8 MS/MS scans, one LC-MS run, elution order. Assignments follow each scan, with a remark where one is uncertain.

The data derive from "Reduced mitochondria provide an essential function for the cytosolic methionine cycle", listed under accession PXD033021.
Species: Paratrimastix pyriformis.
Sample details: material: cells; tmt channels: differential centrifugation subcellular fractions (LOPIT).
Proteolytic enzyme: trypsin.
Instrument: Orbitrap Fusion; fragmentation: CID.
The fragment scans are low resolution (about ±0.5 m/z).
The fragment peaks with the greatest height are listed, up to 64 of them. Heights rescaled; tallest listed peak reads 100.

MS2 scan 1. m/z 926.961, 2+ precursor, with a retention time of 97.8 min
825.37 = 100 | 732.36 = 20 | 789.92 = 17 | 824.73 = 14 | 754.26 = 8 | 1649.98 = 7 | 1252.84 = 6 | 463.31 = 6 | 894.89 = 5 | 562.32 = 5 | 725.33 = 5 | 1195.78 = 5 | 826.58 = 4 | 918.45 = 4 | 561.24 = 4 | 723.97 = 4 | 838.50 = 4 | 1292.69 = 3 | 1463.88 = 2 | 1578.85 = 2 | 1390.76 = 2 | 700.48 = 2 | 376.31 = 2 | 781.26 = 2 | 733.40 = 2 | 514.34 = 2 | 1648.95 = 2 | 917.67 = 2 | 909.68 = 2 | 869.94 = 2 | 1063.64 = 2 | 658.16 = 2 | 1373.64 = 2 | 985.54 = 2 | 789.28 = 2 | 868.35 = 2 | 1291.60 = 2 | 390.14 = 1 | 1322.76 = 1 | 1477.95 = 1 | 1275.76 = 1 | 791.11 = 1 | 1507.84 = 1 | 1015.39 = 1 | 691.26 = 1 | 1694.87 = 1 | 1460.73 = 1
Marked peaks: 376.31 y1, 463.31 y2, 562.32 y3, 725.33 y4, 732.36 y11²⁺, 789.92 y12²⁺, 838.50 y5, 868.35 b8, 985.54 y6, 1015.39 b9, 1195.78 y8, 1252.84 y9, 1291.60 b11, 1390.76 b12, 1463.88 y11, 1578.85 y12
Assignment: NC(cam)DPNGPLM(ox)LYVSK(tmt) (very high)

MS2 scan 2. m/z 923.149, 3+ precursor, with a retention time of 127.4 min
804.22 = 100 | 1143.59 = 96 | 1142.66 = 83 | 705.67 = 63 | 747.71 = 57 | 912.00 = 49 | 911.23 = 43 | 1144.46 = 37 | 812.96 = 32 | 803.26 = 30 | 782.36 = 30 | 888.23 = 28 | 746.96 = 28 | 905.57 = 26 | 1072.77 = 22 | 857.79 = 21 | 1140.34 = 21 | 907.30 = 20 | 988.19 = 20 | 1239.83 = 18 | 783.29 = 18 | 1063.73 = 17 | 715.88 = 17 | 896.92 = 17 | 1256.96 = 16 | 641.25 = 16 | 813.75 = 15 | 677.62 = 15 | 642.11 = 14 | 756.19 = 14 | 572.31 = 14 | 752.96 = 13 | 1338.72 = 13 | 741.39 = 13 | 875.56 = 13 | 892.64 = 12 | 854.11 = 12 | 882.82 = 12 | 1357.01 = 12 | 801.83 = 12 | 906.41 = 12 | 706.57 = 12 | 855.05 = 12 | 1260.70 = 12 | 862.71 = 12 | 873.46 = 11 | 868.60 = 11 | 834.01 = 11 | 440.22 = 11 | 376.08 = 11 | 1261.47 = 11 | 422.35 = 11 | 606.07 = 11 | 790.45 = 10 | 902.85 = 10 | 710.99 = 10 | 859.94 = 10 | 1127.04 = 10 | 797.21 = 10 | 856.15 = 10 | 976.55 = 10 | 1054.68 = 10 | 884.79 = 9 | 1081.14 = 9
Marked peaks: 705.67 b12²⁺, 756.19 b13²⁺, 782.36 b6, 783.29 b6 isotope, 896.92 b16²⁺, 1063.73 b9-H2O, 1143.59 y10, 1144.46 y10 isotope, 1338.72 b11
Assignment: (tmt)-APGTLLPMAEQATLPAAEEDQIN(deam)R via the M+1 peak (very low); alternatively (tmt)-APGTLLPMAEQ(deam)ATLPAAEEDQINR via the M+1 peak (very low); alternatively (tmt)-APGTLLPMAEQATLPAAEEDQ(deam)INR via the M+1 peak (very low)

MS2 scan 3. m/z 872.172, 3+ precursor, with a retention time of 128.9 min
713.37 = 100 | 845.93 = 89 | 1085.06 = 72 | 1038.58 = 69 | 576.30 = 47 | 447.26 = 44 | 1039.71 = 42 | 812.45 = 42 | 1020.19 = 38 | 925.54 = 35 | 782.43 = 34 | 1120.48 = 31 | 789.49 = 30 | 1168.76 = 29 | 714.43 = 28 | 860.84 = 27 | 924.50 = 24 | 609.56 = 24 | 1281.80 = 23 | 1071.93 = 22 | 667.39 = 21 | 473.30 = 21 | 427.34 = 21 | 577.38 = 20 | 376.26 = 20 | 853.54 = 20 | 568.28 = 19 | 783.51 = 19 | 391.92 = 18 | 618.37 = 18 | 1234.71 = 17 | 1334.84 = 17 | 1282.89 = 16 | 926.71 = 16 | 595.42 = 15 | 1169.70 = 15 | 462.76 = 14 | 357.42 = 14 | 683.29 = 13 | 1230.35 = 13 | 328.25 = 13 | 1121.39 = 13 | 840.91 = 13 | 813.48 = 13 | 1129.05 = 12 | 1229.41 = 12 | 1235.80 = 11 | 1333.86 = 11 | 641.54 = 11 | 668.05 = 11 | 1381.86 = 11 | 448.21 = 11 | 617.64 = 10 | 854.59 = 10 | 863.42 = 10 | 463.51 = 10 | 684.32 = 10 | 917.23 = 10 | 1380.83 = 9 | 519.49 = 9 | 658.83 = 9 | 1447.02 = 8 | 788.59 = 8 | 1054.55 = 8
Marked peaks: 357.42 y4²⁺, 376.26 y1, 447.26 y2, 448.21 y2 isotope, 463.51 y6²⁺, 473.30 b2, 576.30 y3, 577.38 y3 isotope, 641.54 y9²⁺, 667.39 b11²⁺, 683.29 b4, 713.37 y4, 714.43 y4 isotope, 782.43 b5, 783.51 b5 isotope, 812.45 y5, 813.48 y5 isotope, 845.93 y13²⁺ or b14²⁺, 853.54 b6, 854.59 b6 isotope, 917.23 y15²⁺, 924.50 b7, 925.54 y6, 926.71 y6 isotope, 1020.19 b17²⁺, 1038.58 b8, 1039.71 b8 isotope, 1054.55 y7, 1071.93 y18²⁺, 1085.06 b18²⁺, 1120.48 b19²⁺, 1168.76 y8, 1169.70 y8 isotope, 1234.71 b10, 1235.80 b10 isotope, 1281.80 y9, 1282.89 y9 isotope, 1333.86 b11, 1380.83 y10
Assignment: (tmt)-ENPIVAANPVVINELVHQ(deam)AK(tmt) (very high)

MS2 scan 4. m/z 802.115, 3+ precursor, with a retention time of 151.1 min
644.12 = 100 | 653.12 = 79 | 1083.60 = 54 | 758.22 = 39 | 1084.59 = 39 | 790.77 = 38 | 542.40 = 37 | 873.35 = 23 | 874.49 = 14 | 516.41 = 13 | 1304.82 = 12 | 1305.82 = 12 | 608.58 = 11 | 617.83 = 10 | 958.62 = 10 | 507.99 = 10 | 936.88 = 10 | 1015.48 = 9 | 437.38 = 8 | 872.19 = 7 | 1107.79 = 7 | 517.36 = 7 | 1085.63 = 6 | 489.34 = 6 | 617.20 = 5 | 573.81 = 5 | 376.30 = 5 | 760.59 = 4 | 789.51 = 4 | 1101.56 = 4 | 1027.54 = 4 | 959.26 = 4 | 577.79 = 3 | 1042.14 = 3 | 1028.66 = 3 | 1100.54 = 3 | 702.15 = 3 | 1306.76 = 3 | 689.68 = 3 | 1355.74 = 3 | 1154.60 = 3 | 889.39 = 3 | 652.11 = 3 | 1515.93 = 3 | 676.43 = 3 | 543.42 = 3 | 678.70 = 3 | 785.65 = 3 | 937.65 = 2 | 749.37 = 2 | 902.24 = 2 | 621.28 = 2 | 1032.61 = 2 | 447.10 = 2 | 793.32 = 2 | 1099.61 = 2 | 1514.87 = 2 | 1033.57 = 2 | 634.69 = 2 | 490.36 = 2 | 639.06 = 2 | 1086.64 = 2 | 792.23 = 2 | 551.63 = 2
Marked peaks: 516.41 y4, 608.58 b10-H2O²⁺, 617.83 b10²⁺, 644.12 b11-H2O²⁺, 653.12 b11²⁺, 676.43 b4, 758.22 b13²⁺, 789.51 b5, 889.39 y7, 1032.61 b8, 1099.61 y9, 1304.82 b11, 1305.82 b11 isotope, 1514.87 b13
Assignment: (tmt)-LVYALGSVNSAPLPM(ox)EPIMR via the M+1 peak (low); alternatively (tmt)-LVYALGSVNSAPLPMEPIM(ox)R via the M+1 peak (very low)
The site of the modification is ambiguous.

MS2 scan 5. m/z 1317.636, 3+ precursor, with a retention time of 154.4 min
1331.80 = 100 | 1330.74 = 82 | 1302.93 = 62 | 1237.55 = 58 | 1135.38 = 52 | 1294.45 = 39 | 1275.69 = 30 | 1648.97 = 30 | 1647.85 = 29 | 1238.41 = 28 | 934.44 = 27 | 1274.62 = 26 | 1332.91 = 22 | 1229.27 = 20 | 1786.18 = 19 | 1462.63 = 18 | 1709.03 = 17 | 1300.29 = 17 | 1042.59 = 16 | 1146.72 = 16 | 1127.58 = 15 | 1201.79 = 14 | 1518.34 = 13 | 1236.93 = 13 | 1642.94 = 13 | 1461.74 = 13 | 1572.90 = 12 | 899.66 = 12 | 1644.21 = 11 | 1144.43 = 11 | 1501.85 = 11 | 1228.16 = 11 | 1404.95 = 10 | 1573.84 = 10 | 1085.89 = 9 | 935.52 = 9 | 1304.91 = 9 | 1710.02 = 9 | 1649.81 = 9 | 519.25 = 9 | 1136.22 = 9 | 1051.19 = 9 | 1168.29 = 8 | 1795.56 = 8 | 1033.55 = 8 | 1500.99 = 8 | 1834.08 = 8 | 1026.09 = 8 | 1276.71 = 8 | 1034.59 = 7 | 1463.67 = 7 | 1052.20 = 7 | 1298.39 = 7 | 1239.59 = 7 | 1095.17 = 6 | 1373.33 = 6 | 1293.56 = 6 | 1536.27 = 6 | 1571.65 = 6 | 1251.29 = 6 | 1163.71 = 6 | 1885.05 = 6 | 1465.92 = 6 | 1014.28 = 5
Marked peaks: 519.25 y5, 934.44 y9, 935.52 y9 isotope, 1033.55 y10, 1051.19 b18²⁺, 1127.58 b9, 1135.38 b20-H2O²⁺, 1144.43 b20²⁺, 1201.79 b21²⁺, 1228.16 b22-H2O²⁺, 1237.55 b22²⁺, 1274.62 b10, 1330.74 y13, 1642.94 b14, 1885.05 b16
Assignment: (tmt)-YNSGTFGGNFPSLALESESVDAM(ox)PAEVSSQLTAN(deam)GR via the M+1 peak (moderate)

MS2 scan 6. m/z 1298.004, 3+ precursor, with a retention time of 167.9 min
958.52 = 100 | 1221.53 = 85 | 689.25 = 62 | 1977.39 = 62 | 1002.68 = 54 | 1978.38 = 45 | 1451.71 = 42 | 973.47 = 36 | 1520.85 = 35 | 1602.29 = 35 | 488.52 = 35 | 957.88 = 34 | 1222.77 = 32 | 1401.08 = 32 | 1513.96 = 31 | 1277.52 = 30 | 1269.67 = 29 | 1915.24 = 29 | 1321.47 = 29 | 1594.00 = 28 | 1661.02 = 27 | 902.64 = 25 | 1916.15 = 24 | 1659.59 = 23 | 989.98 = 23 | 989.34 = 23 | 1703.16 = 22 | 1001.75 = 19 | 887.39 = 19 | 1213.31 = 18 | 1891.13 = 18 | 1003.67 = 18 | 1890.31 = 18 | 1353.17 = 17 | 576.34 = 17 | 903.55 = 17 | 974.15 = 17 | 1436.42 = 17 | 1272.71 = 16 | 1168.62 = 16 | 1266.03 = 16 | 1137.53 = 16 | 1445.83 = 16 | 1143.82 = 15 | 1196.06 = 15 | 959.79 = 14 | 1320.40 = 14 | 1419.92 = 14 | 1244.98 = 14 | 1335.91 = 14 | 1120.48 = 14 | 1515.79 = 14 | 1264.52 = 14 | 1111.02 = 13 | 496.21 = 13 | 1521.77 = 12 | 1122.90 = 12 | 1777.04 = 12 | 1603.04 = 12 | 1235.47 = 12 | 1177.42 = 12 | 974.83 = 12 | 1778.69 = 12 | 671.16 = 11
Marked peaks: 488.52 y4, 576.34 b4, 689.25 b5, 902.64 y8, 903.55 y8 isotope, 957.88 y18²⁺, 973.47 y9, 989.34 b17²⁺, 1001.75 y19²⁺, 1002.68 b8, 1003.67 b8 isotope, 1120.48 y10, 1168.62 b10-H2O, 1177.42 b21-H2O²⁺, 1221.53 y11, 1269.67 b11-H2O, 1277.52 b23-H2O²⁺, 1335.91 b24²⁺, 1353.17 y25²⁺, 1401.08 b12, 1419.92 y13, 1436.42 y27-H2O²⁺, 1513.96 b13, 1520.85 y14, 1521.77 y14 isotope, 1602.29 y30²⁺, 1661.02 b14, 1915.24 y18, 1916.15 y18 isotope
Assignment: (tmt)-STASLPTDPSTILFDNSPPSLTVVTFASNNVDPTR via the M+1 peak (high)

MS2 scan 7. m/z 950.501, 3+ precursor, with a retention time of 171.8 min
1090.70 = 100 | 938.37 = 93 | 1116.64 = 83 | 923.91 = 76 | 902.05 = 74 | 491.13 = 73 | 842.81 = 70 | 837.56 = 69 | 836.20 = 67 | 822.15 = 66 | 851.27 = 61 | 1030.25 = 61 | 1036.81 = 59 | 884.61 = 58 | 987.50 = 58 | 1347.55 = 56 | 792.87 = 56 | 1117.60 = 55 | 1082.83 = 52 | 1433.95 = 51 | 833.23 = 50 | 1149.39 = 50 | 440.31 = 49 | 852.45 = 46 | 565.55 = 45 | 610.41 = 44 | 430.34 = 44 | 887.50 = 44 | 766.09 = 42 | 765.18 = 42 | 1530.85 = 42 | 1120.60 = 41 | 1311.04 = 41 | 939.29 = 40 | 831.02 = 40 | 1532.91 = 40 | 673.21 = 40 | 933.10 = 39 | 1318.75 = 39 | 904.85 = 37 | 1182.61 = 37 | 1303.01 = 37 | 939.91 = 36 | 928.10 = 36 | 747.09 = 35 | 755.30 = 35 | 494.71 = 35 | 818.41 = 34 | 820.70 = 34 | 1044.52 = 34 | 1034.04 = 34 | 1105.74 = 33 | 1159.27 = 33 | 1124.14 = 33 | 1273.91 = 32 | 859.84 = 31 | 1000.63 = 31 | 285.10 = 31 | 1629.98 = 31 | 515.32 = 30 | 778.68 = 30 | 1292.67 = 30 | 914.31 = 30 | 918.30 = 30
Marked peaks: 430.34 b2, 766.09 y12²⁺, 987.50 y8, 1116.64 y9, 1117.60 y9 isotope, 1120.60 b9, 1318.75 b11, 1433.95 b12, 1530.85 y12, 1629.98 y13
Assignment: (tmt)-SLSVGYLGNVVDLWEHYAQLAER via the M+1 peak (moderate)

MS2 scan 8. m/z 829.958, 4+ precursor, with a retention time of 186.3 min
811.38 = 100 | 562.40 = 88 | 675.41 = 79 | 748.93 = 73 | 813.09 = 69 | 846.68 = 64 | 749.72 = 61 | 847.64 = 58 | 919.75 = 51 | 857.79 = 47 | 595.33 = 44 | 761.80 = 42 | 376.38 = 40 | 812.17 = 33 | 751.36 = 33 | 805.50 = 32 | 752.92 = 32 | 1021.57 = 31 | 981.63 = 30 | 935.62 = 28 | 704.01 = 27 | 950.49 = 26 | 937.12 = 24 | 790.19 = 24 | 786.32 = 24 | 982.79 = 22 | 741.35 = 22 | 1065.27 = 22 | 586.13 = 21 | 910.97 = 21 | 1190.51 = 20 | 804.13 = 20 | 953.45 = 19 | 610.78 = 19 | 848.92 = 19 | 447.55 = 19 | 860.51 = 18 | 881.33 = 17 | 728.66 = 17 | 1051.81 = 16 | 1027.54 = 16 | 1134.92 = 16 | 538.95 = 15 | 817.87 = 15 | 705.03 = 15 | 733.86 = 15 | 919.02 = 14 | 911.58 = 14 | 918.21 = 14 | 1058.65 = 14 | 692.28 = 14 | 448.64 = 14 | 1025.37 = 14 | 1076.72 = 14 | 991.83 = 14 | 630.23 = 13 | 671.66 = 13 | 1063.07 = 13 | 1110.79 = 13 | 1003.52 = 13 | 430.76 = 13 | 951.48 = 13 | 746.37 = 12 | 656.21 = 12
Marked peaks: 376.38 y1, 447.55 y2, 562.40 y3, 675.41 y4, 746.37 y5, 811.38 b13²⁺, 813.09 y13²⁺, 848.92 y14²⁺, 860.51 b6, 910.97 b15²⁺, 1058.65 b8-H2O, 1076.72 b8
Assignment: (tmt)-MLVGMVDTIFADVAQPNQAQIVAIN(deam)AK(tmt) (high)